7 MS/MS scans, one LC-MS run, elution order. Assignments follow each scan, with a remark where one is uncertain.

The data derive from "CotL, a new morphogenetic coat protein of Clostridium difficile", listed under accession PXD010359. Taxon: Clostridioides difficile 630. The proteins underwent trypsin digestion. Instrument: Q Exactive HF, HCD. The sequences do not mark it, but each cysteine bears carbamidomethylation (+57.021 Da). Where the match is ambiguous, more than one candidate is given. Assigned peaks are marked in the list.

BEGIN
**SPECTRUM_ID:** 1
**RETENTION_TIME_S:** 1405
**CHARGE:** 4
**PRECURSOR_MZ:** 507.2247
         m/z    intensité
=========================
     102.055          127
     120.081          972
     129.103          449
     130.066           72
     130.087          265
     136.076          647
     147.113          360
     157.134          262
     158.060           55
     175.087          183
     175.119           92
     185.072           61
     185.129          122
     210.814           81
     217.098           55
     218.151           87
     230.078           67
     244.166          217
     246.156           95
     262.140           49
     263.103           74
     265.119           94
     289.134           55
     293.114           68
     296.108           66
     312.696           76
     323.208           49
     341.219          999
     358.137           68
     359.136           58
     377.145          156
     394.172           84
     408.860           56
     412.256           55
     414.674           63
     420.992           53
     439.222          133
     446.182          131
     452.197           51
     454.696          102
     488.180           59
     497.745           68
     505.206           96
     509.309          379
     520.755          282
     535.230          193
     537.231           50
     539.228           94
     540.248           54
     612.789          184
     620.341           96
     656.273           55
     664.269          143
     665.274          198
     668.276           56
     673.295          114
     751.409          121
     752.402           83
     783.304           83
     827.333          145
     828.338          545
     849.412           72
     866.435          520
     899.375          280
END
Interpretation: unassigned
Neutral mass: 2024.870 Da

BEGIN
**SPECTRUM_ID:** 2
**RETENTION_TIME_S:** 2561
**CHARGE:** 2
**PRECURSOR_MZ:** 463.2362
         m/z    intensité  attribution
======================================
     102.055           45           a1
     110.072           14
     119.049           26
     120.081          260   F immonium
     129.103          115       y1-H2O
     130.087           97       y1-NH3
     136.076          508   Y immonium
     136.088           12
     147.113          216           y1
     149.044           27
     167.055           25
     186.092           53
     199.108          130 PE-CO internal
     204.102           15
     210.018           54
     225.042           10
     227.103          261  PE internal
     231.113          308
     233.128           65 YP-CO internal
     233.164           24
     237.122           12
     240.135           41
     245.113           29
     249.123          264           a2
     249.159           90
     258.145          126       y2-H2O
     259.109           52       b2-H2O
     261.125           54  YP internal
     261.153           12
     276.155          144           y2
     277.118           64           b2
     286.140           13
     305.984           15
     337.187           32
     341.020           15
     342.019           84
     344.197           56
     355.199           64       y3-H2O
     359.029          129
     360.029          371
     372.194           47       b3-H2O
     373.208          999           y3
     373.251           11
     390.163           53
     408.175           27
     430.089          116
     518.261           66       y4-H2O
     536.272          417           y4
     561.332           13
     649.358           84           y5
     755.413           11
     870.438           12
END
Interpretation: EFIYPEK
Confidence in the match: 95%
Other possibilities: none
Modifications: none
Elemental formula: C45H64N8O13
Mass error: -1.6 ppm
Taxon: Clostridioides difficile
Neutral mass: 924.458 Da

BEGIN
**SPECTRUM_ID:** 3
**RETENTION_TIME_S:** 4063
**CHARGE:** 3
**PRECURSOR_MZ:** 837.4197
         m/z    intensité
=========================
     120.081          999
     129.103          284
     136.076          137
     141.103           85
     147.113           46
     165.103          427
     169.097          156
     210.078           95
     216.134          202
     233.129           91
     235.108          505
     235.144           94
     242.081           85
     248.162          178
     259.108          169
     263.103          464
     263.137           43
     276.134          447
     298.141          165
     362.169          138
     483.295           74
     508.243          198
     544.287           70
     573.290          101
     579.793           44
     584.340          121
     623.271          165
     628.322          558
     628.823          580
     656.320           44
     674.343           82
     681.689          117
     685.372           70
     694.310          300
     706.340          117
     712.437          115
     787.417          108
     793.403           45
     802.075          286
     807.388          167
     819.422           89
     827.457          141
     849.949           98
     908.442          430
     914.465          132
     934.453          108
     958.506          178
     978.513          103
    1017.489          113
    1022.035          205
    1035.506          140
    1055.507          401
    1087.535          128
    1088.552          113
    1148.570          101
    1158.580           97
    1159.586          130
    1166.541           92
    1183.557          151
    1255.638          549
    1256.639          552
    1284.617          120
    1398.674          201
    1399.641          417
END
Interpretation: unassigned
Neutral mass: 2509.237 Da

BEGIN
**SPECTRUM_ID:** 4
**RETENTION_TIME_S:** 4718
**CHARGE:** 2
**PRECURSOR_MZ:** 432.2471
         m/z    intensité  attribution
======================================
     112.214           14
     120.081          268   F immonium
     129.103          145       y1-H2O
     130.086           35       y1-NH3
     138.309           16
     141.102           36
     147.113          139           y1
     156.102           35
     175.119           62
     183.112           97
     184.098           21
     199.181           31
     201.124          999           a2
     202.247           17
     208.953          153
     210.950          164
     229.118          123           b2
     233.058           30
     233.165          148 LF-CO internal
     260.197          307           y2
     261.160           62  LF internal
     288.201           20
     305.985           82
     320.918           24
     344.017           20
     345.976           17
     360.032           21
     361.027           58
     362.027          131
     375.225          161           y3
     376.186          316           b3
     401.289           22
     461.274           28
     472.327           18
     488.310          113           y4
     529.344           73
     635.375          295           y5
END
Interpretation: DLFIDLK
Confidence in the match: 80%
Other possibilities: none
Neutral mass: 862.480 Da

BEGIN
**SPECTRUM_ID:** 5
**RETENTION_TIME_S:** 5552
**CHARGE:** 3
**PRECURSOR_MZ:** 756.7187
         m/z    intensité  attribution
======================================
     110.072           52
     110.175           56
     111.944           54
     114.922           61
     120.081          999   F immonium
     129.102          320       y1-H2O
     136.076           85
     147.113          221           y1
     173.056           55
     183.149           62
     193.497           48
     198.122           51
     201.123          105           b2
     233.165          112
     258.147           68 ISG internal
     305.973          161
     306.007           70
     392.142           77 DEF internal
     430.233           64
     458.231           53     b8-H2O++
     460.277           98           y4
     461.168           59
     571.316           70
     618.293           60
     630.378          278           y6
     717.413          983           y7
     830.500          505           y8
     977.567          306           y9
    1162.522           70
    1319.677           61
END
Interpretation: ISKDLNDFNDEFISGIEALK
Confidence in the match: 90%
Other possibilities: none
Modifications: none
Elemental formula: C101H158N24O35
Mass error: +0.9 ppm
Taxon: Clostridioides difficile
Neutral mass: 2267.134 Da

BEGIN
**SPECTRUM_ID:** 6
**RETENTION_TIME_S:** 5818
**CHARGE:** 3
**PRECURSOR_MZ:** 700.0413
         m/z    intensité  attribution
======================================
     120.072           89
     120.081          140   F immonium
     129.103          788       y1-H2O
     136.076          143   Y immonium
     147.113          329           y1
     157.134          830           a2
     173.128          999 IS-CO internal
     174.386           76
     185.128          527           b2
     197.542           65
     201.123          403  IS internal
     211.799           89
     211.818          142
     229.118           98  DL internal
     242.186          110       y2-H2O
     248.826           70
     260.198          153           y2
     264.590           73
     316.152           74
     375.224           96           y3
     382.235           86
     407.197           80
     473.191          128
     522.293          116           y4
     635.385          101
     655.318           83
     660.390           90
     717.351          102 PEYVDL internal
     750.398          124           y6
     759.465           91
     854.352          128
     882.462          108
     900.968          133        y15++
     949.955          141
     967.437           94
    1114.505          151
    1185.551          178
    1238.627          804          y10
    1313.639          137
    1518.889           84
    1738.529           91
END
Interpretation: ALISSM[Oxidation]LKPEYVDLFDLK
Confidence in the match: 99%
Other possibilities: none
Modifications: oxidation on M6
Elemental formula: C97H156N20O29S
Mass error: -2.2 ppm
Taxon: Clostridioides difficile
Neutral mass: 2097.102 Da

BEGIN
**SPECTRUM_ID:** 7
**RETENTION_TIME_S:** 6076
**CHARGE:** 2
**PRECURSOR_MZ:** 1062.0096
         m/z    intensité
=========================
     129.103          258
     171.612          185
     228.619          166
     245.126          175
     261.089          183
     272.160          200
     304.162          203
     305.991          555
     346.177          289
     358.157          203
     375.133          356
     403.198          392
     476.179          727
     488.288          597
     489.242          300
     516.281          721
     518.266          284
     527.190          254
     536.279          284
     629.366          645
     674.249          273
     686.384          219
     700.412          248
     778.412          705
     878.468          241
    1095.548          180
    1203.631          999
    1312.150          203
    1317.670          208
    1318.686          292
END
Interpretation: none found
Neutral mass: 2122.005 Da